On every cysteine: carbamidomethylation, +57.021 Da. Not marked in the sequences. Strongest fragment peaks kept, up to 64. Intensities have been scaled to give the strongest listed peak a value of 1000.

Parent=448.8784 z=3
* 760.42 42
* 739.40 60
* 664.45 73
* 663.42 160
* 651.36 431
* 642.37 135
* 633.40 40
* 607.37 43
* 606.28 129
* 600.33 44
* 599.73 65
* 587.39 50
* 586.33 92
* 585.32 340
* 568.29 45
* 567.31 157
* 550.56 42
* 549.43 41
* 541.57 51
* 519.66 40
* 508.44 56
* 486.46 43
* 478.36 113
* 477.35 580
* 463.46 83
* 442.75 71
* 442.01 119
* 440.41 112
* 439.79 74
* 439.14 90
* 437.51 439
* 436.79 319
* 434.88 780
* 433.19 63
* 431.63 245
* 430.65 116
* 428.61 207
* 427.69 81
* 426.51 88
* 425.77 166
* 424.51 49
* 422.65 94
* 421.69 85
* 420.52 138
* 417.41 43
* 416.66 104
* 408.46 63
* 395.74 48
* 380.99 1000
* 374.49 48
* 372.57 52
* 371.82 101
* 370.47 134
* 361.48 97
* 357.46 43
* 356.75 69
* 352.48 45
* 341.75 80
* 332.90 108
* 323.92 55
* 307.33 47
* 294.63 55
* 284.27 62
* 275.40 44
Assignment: SVHSSSPGEGICK [0.99]
Mods: only the fixed ones; Formula: C54H89N17O21S; Precursor error: -0.4 ppm; Share of listed intensity explained: 48%; Bond coverage: 5 of 12; Observed mass: 1343.613 Da; Stretches of unproven order: S1-S6, I11-K13
Labelled peaks:
  380.99 y(7)++
  434.88 b(9)++
  477.35 y(4)+
  585.32 b(6)+
  425.77 b(9)-H2O++
  663.42 y(6)+
  567.31 b(6)-H2O+
  370.47 b(8)++
  606.28 y(5)+
  478.36 y(4)+ isotope
  361.48 b(8)-H2O++
  586.33 b(6)+ isotope
  463.46 b(10)++
  341.75 b(7)++
  739.40 b(8)+
  568.29 b(6)-H2O+ isotope
  607.37 y(5)+ isotope
  760.42 y(7)+

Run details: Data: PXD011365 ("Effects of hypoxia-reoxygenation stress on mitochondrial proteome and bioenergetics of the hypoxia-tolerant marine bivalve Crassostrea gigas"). Sample species: Magallana gigas. Recorded for this sample: material: gill mitochondria; extract: phosphoprotein-enriched mitochondrial proteins. Digestion of the proteins employed trypsin. The fragmentation method was CID. Expect fragment mass errors of up to 0.5 m/z.